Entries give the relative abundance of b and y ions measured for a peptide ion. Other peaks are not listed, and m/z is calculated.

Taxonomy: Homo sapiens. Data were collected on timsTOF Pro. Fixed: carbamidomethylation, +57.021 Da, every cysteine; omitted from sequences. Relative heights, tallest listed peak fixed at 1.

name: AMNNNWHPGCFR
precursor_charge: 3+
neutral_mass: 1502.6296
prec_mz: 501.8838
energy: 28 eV
m_z: [318.65, 539.24, 594.26, 636.29, 773.35, 959.43, 1073.47]
ab: [0.54, 0.89, 0.37, 1.00, 0.31, 0.25, 0.30]
label: ["y5^2+", "y4", "y9^2+", "y5", "y6", "y7", "y8"]

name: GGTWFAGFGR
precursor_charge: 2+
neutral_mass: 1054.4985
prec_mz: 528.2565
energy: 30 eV
m_z: [216.10, 379.21, 402.18, 436.23, 507.27, 549.25, 620.28, 654.34, 824.37, 840.42, 881.39, 941.46]
ab: [0.14, 0.21, 0.31, 0.36, 0.99, 0.16, 0.19, 1.00, 0.14, 0.28, 0.16, 0.05]
label: ["b3", "y3", "b4", "y4", "y5", "b5", "b6", "y6", "b8", "y7", "b9", "y8"]

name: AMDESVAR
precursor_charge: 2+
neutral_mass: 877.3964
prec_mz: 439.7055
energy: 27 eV
m_z: [345.22, 432.26, 561.30, 676.33, 807.37]
ab: [1.00, 0.83, 0.73, 0.66, 0.70]
label: ["y3", "y4", "y5", "y6", "y7"]

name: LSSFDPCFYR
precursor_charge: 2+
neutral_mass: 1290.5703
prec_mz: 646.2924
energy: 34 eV
m_z: [338.18, 485.25, 550.25, 645.28, 742.33, 857.36, 1004.43, 1091.46, 1178.49]
ab: [0.35, 0.08, 0.24, 0.15, 1.00, 0.23, 0.23, 0.59, 0.17]
label: ["y2", "y3", "b5", "y4", "y5", "y6", "y7", "y8", "y9"]

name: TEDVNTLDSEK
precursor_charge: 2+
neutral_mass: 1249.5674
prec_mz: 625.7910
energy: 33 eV
m_z: [231.10, 276.16, 346.12, 445.19, 478.21, 591.30, 660.28, 692.35, 806.39, 905.46, 1020.48]
ab: [0.48, 0.64, 0.44, 0.42, 0.22, 0.38, 0.36, 0.56, 0.66, 0.29, 1.00]
label: ["b2", "y2", "b3", "b4", "y4", "y5", "b6", "y6", "y7", "y8", "y9"]

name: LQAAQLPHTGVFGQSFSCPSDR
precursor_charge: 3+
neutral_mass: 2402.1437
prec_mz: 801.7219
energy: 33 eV
m_z: [242.15, 290.15, 313.19, 377.18, 384.22, 474.23, 509.28, 512.28, 558.81, 570.74, 625.37, 632.35, 634.26, 644.27, 660.86, 721.29, 722.32, 722.42, 724.89, 768.40, 841.37, 841.94, 868.36, 885.45, 889.90, 946.44, 955.39, 960.53, 965.47, 1010.47, 1017.55, 1045.99, 1081.51, 1083.45, 1115.02, 1116.62, 1140.47, 1145.54, 1263.68, 1287.54, 1320.71, 1386.61, 1443.63, 1535.80, 1544.68]
ab: [0.39, 0.17, 0.29, 0.38, 0.32, 0.45, 0.18, 0.16, 0.28, 0.20, 0.15, 0.25, 0.30, 0.38, 0.15, 0.50, 0.02, 0.18, 0.29, 0.17, 0.26, 0.18, 0.32, 0.30, 0.35, 0.17, 0.36, 0.24, 0.20, 0.30, 0.13, 0.22, 1.00, 0.09, 0.14, 0.02, 0.25, 0.19, 0.09, 0.23, 0.12, 0.11, 0.10, 0.08, 0.02]
label: ["b2", "y2", "b3", "y3", "b4", "y4", "b10^2+", "b5", "b11^2+", "y10^2+", "b6", "b12^2+", "y5", "y11^2+", "b13^2+", "y6", "y13^2+", "b7", "b14^2+", "b15^2+", "y15^2+", "b16^2+", "y7", "b17^2+", "y16^2+", "y17^2+", "y8", "b9", "b18^2+", "y18^2+", "b10", "y19^2+", "y20^2+", "y9", "b21^2+", "b11", "y10", "y21^2+", "b12", "y11", "b13", "y12", "y13", "b15", "y14"]

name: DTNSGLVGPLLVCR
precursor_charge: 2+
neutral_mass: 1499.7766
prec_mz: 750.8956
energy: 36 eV
m_z: [331.12, 335.15, 418.16, 434.22, 475.18, 547.30, 588.26, 660.39, 687.33, 744.35, 757.44, 814.46, 841.41, 913.53, 1026.61, 1067.57, 1083.63, 1166.64, 1170.67]
ab: [0.18, 0.16, 0.19, 0.16, 0.24, 0.16, 0.19, 0.14, 0.14, 0.13, 0.36, 1.00, 0.07, 0.44, 0.14, 0.11, 0.04, 0.13, 0.11]
label: ["b3", "y2", "b4", "y3", "b5", "y4", "b6", "y5", "b7", "b8", "y6", "y7", "b9", "y8", "y9", "b11", "y10", "b12", "y11"]